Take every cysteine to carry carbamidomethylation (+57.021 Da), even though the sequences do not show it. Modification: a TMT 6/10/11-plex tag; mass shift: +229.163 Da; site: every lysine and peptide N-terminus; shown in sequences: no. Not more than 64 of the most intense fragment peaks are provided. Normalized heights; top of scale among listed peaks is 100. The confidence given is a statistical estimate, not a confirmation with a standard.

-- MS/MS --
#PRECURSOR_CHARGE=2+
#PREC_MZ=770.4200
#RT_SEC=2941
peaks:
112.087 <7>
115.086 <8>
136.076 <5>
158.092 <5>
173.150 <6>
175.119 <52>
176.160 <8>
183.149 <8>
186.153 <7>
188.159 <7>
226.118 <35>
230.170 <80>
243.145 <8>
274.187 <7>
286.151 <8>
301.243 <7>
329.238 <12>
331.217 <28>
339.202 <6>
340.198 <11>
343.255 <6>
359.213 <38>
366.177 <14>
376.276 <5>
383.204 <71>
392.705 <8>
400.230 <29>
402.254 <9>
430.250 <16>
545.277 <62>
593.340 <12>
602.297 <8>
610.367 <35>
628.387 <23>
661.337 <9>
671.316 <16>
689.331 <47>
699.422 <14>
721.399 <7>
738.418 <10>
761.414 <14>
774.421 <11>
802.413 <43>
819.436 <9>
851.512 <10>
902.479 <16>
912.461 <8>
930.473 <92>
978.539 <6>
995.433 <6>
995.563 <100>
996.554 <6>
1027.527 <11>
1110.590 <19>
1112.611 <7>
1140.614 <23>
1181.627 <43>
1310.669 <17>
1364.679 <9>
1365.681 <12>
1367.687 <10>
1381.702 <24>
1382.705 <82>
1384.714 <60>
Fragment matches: 112.087 is imm(R-NH3) | 158.092 is y1-NH3 | 175.119 is y1 | 226.118 is internal QP | 230.170 is intact tag | 286.151 is y2-NH3 | 331.217 is a1 | 339.202 is internal LQP | 359.213 is b1 | 383.204 is y3-NH3 | 400.230 is y3 | 402.254 is a2 | 430.250 is b2 | 545.277 is b3 | 593.340 is y5-NH3 | 602.297 is b4 | 610.367 is y5 | 661.337 is a5 | 671.316 is b5-H2O | 689.331 is b5 | 721.399 is y6-NH3 | 761.414 is prec-H2O²⁺ | 774.421 is a6 | 802.413 is b6 | 851.512 is y7 | 902.479 is a7 | 912.461 is b7-H2O | 930.473 is b7 | 978.539 is y9-NH3 | 995.563 is y9 | 1027.527 is b8 | 1110.590 is y10 | 1112.611 is a9 | 1140.614 is b9 | 1181.627 is y11
Match: EADGSLQPLPQR
P(correct): 99%
Molecular formula: C63[13C]4H111N18[15N]O22
Precursor mass error: -0.1 ppm
Bond coverage: 10 of 11
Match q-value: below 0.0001
From protein: Alanine--tRNA ligase, mitochondrial (AARS2, Q5JTZ9)
Protein positions: 251-262
Measured neutral mass: 1538.825 Da
Stretches of unproven order: P10-Q11

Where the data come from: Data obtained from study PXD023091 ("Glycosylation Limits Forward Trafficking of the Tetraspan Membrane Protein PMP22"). Source species: Homo sapiens. Sample conditions: strain: HEK293; material: cell lysate; treatment: anti-myc co-immunoprecipitation (PMP22 bait); extract: anti-myc immunoprecipitate; method: TMT 6-plex, MudPIT LC-MS/MS. The proteins underwent trypsin digestion. Fragmentation used: HCD.